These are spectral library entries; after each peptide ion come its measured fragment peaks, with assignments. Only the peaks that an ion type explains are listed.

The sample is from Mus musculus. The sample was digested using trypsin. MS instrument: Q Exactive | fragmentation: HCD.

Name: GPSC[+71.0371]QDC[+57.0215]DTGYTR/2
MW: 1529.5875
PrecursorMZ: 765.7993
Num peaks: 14
127.086 82 a2
155.081 42 b2
175.119 34 y1
242.113 22 b3
276.167 30 y2
496.252 34 y4
597.296 100 y5
712.326 32 y6
737.291 38 y12++
872.355 38 y7
987.383 84 y8
1115.440 50 y9
1289.483 32 y10
1376.518 83 y11
Confidence: fairly high, 90%

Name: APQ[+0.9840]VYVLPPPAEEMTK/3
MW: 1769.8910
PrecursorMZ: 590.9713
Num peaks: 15
129.102 63 y1-H2O
130.086 31 y1-NH3
136.075 71 imm(Y)
147.112 44 y1
266.149 26 int. PPA
298.139 29 b3
326.170 39 int. PQ[+0.9840]V
379.201 21 y3
451.719 57 y8++
560.269 37 b5
659.336 41 b6
772.421 26 b7
805.375 100 y7
902.430 85 y8
999.475 27 y9
Confidence: fairly high, 95%

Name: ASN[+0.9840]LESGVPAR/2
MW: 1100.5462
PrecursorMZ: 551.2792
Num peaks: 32
84.045 4 imm(E-H2O)
86.097 36 imm(L/I)
102.055 5 imm(E)
112.087 4 imm(R-NH3)
131.081 13 a2
141.066 12 b2-H2O
158.093 3 y1-NH3
159.076 13 b2
169.097 4 int. PA
175.119 27 y1
189.087 3 int. ES-CO
199.071 3 int. ES-H2O
201.123 22 int. N[+0.9840]L-CO
203.065 3 int. SN[+0.9840]
215.139 3 int. LE-CO
217.081 6 int. ES
229.118 9 int. N[+0.9840]L
243.134 6 int. LE
246.155 3 y2
256.092 32 b3-H2O
274.103 44 b3
316.151 6 int. SN[+0.9840]L
326.181 26 y3-NH3
343.208 40 y3
359.191 8 a4
387.188 5 b4
499.298 32 y5
586.330 100 y6
697.363 15 y7-H2O
715.373 87 y7
828.456 17 y8
943.482 9 y9
Confidence: high, 99%

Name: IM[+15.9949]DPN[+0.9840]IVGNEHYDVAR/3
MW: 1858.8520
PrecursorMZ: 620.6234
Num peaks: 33
136.075 28 imm(Y)
175.118 31 y1
185.092 18 int. DP-CO
197.128 22 b2-CH4SO
213.086 40 int. DP
246.156 12 y2
261.127 22 b2
263.069 38 int. M[+15.9949]D
312.154 14 b3-CH4SO
326.170 19 int. PN[+0.9840]I
328.113 25 int. DPN[+0.9840]
345.224 43 y3
376.153 30 b3
380.690 11 y6++
381.152 8 int. NEH
441.197 9 int. DPN[+0.9840]I
460.250 21 y4
530.743 23 y9++
580.278 33 y10++
623.313 39 y5
636.821 20 y11++
694.332 15 y12++
734.350 10 y13-NH3++
742.365 9 y6-H2O
742.859 57 y13++
760.373 40 y6
889.412 17 y7
1003.457 15 y8
1043.451 8 y9-NH3
1060.479 100 y9
1159.547 69 y10
1272.629 10 y11
1387.656 14 y12
Confidence: high, 99%